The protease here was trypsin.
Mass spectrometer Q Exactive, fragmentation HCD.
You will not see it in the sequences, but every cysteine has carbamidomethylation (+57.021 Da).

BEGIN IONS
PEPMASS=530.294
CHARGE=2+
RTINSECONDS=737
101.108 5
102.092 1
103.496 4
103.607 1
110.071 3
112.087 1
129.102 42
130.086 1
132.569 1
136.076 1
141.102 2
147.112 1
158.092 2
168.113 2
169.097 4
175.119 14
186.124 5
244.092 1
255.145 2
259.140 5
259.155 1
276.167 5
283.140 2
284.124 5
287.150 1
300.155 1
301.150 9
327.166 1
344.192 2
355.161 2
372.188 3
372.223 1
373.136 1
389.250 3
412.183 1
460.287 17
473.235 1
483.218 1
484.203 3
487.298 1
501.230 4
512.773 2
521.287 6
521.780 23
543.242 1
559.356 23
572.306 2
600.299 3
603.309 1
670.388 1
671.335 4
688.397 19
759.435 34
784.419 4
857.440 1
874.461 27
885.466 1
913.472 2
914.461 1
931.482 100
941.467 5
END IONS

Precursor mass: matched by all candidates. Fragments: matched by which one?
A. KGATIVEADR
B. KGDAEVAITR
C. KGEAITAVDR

The answer is B, KGDAEVAITR. Counting the matched b and y ions gives 5 for A, 17 for B and 5 for C.

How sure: almost certain, 99%
Identified fragments:
101.108	a1+
112.087	imm. R-NH3
158.092	y1-NH3+
168.113	b2-H2O+
169.097	b2-NH3+
175.119	y1+
186.124	b2+
244.092	int GDA
259.140	y2-NH3+
276.167	y2+
283.140	b3-H2O+
284.124	b3-NH3+
300.155	int AEV
301.150	b3+
327.166	b7-H2O++
344.192	a4+
355.161	b4-NH3+
372.188	b4+
372.223	y3-NH3+
373.136	int GDAE
389.250	y3+
460.287	y4+
473.235	a5+
483.218	b5-H2O+
484.203	b5-NH3+
501.230	b5+
521.287	precursor-H2O++
521.780	precursor-NH3++
559.356	y5+
572.306	a6+
600.299	b6+
670.388	y6-H2O+
671.335	b7+
688.397	y6+
759.435	y7+
784.419	b8+
857.440	y8-NH3+
874.461	y8+
885.466	b9+
913.472	y9-H2O+
914.461	y9-NH3+
931.482	y9+